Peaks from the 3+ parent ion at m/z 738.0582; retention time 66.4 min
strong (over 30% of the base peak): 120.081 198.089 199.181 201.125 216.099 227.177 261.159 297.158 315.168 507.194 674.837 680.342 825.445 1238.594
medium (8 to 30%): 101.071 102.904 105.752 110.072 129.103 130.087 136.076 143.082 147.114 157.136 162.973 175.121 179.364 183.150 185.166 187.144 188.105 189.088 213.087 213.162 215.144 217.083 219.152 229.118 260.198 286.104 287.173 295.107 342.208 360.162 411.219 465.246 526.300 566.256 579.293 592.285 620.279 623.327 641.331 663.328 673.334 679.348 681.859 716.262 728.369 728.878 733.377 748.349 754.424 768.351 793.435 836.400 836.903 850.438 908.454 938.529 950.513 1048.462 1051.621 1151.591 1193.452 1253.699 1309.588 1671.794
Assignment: NTVLIDTSDSDLIALDHELK
Match confidence: good
Other possibilities: none found
PTMs: none; Mass error: +11.6 ppm; Intensity explained: 33%; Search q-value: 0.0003; Protein: Mitochondrial Rho GTPase 1 (GEM1, P39722); Location: 57-76; Organism: Saccharomyces cerevisiae; Neutral mass: 2211.153 Da; Order taken from the database: N1-T2, D6-T7, S8-D11, H17-E18
Peak labels:
- immonium H, 110.072
- y1-H2O, 129.103
- y1-NH3, 130.087
- y1, 147.114
- a2, 188.105
- b2-H2O, 198.089
- b2, 216.099
- y2, 260.198
- a3, 287.173
- b3-H2O, 297.158
- b3, 315.168
- b4-NH3, 411.219
- y4, 526.300
- y5-H2O, 623.327
- y5, 641.331
- y13²⁺, 728.369
- y6, 754.424
- y7, 825.445
- y15²⁺, 836.400
- y15²⁺ M+1, 836.903
- y8, 938.529
- y9, 1051.621
- y15, 1671.794

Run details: Taxon: Saccharomyces cerevisiae. Proteins were digested with trypsin. Fragmentation technique: HCD.